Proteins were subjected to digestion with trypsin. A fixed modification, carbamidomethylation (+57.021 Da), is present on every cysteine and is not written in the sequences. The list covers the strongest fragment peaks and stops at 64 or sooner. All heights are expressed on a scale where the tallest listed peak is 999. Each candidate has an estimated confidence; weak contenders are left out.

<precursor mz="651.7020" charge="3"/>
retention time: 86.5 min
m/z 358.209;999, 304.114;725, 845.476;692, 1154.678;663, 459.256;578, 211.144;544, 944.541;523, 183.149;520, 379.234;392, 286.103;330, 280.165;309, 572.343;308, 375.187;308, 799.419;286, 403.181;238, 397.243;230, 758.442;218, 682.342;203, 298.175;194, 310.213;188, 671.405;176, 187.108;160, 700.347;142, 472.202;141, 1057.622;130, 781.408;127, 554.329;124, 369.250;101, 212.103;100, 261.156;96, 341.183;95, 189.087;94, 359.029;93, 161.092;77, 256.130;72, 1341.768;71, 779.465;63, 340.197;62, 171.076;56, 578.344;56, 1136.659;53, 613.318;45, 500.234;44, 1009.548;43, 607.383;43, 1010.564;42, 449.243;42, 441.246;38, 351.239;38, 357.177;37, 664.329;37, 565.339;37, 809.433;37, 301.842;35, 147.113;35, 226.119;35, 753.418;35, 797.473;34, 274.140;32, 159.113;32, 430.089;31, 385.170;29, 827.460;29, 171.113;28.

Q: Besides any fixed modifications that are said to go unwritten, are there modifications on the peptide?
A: None to report.

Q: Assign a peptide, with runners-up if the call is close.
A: TSDVPISVPLVSSVLTPNK (0.99)

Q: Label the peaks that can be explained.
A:
* 358.209 = y3
* 304.114 = b3
* 845.476 = y8
* 1154.678 = y11
* 459.256 = y4
* 211.144 = internal PI
* 944.541 = y9
* 183.149 = internal PI-CO
* 286.103 = b3-H2O
* 280.165 = internal PIS-H2O
* 572.343 = y5
* 375.187 = a4
* 799.419 = b8
* 403.181 = b4
* 397.243 = internal VPIS
* 758.442 = y7
* 682.342 = b7-H2O
* 298.175 = internal PIS
* 310.213 = internal VPI
* 671.405 = y6
* 187.108 = internal SV
* 700.347 = b7
* 1057.622 = y10
* 781.408 = b8-H2O
* 554.329 = y5-H2O
* 212.103 = internal PN
* 261.156 = y2
* 341.183 = y3-NH3
* 189.087 = b2
* 161.092 = a2
* 256.130 = internal VSS-H2O
* 340.197 = y3-H2O
* 171.076 = b2-H2O
* 1136.659 = y11-H2O
* 613.318 = b6
* 500.234 = b5
* 1009.548 = b10
* 607.383 = internal PISVPL
* 441.246 = y4-H2O
* 147.113 = y1
* 274.140 = internal VSS
* 159.113 = internal SV-CO
* 385.170 = b4-H2O
* 827.460 = y8-H2O

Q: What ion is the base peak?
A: The ion observed at m/z 358.209 is y3. It represents the last 3 residues (PNK), charge 1+.

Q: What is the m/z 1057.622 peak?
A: m/z 1057.622 is identified as y10, representing the last 10 residues (LVSSVLTPNK), charge 1+.

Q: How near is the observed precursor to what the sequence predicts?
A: theoretical_mz=651.7016; error=+0.6 ppm.